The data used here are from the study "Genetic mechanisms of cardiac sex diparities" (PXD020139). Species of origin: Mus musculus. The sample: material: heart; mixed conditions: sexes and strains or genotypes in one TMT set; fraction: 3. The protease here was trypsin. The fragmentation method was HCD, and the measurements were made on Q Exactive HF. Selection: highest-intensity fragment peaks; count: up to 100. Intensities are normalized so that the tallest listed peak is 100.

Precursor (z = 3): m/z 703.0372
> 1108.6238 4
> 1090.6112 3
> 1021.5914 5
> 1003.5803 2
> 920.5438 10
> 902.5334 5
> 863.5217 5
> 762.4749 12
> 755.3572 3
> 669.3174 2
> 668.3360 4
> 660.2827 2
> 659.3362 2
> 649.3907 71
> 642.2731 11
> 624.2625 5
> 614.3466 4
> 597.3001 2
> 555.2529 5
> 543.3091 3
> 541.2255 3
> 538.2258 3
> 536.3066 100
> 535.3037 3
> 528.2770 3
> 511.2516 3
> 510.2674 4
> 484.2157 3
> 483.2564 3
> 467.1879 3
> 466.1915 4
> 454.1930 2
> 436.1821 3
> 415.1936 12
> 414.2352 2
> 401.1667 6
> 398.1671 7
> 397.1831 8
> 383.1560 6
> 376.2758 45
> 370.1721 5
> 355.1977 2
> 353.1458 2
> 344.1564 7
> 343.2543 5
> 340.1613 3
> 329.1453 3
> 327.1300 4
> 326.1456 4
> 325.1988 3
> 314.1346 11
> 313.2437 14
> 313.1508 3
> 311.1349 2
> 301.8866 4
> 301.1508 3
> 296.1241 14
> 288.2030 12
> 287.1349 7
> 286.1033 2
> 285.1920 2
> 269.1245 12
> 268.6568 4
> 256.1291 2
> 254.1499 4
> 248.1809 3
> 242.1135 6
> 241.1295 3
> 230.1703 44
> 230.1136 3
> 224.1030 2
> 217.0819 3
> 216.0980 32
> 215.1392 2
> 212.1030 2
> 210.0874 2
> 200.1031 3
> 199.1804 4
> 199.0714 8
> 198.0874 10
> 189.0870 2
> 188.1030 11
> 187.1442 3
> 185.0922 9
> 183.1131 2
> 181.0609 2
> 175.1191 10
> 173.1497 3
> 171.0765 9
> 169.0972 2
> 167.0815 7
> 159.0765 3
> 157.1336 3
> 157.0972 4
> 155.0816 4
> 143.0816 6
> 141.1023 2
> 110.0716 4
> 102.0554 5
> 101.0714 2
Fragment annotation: y1 376.2758, y2 536.3066, y2^2 268.6568, y3 649.3907, y3^2 325.1988, y4 762.4749, y5 863.5217, y6 920.5438, y7 1021.5914, y8 1108.6238, b2 216.0980, b3 287.1349, b4 344.1564, b5 415.1936, b6 528.2770, y6-H2O 902.5334, y7-H2O 1003.5803, y8-H2O 1090.6112, b2-H2O 198.0874, b2-NH3 199.0714, b3-H2O 269.1245, b4-H2O 326.1456, b4-NH3 327.1300, b5-H2O 397.1831, b5-NH3 398.1671, b6-H2O 510.2674, b6-NH3 511.2516, b7-H2O 597.3001, b8-H2O 668.3360, b8-NH3 669.3174, a2 188.1030, int(AP-CO) 141.1023, int(PS-CO) 157.0972, int(SA) 159.0765, int(PS-H2O) 167.0815, int(AP) 169.0972, int(ST-H2O) 171.0765, int(PS) 185.0922, int(TI-CO) 187.1442, int(ST) 189.0870, int(AGA) 200.1031, int(TAG-H2O) 212.1030, int(TI) 215.1392, int(SE) 217.0819, int(TAG) 230.1136, int(SAP) 256.1291, int(PSE-H2O) 296.1241, int(TAGA) 301.1508, int(PSE) 314.1346, int(PSES) 401.1667, immonium E 102.0554, tag ion 230.1703
Candidate sequences: {"NTAGAISAPSESTGTIIC[+57.0215]K[+229.1629]": 0.99}
Formula: C85[13C]4H152N23[15N]O32S | Theoretical neutral mass: 2106.0830 Da | Mass error: +3.2 ppm | Intensity explained: 74% | Backbone bonds with an ion: 13 of 18 | Protein match: Titin (Ttn, A2ASS6) | Protein's organism: Mus musculus | Measured neutral mass: 2106.090 Da